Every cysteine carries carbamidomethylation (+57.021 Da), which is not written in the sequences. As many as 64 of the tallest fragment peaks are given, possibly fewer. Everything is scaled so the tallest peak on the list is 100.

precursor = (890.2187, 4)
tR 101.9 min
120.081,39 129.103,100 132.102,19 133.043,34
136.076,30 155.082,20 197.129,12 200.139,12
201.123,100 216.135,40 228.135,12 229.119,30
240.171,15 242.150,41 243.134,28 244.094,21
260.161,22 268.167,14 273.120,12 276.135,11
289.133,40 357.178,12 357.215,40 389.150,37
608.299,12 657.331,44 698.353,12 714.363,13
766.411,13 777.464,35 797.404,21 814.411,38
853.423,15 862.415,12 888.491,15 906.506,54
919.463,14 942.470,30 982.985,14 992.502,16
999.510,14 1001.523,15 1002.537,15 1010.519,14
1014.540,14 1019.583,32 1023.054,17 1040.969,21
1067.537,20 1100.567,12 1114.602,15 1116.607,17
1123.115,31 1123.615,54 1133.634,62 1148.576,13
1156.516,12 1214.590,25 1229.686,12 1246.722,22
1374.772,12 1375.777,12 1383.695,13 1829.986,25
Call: DICKPTVQTGNVSISKPETQQLNLETRLFQL, 99%
Calculated monoisotopic mass: 3556.8559 Da
Precursor mass error: -2.9 ppm
Intensity explained: 66%
Backbone bonds with an ion: 18 of 30
Species: Trichoplusia ni
Neutral mass: 3556.846 Da
Order not shown by the fragments: D1-I2, P5-V7, T9-G10, S13-I14, S15-K16, P17-Q20, T26-F29
Explained peaks:
201.123: a2
1133.634: y9
906.506: y7
1123.615: y19++ isotope
657.331: b12++
242.150: y2-H2O
289.133: CK internal
216.135: SK internal
120.081: Imm-F
814.411: b7
389.150: b3
777.464: y6
133.043: Imm-C(cam)
1019.583: y8
1123.115: y19++
942.470: b8
229.119: b2
243.134: y2-NH3
1214.590: b11
1829.986: y15
260.161: y2
1246.722: y10
132.102: y1
1116.607: y9-NH3
1023.054: y17++
1114.602: y19-NH3++
888.491: y7-H2O
1014.540: y27+++
228.135: VQ internal
1229.686: y21++
357.178: NLE internal
273.120: TGN internal
200.139: VQ-CO internal
1375.777: y11 isotope
1374.772: y11
276.135: FQ internal

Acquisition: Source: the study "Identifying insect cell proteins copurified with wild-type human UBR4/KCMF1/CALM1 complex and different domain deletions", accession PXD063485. The specimen is from Trichoplusia ni. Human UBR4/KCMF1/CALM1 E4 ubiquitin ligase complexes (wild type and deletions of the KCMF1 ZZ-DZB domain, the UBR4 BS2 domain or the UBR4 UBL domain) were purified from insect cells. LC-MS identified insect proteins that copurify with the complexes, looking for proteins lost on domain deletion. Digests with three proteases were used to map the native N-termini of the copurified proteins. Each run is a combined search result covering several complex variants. Sample details: strain: High Five cells; material: purified recombinant human UBR4/KCMF1/CALM1 complex with copurified insect proteins; extract: HisTrap affinity and size-exclusion purification. Enzyme: Asp-N. MS/MS on Orbitrap Exploris 480, fragmentation by HCD.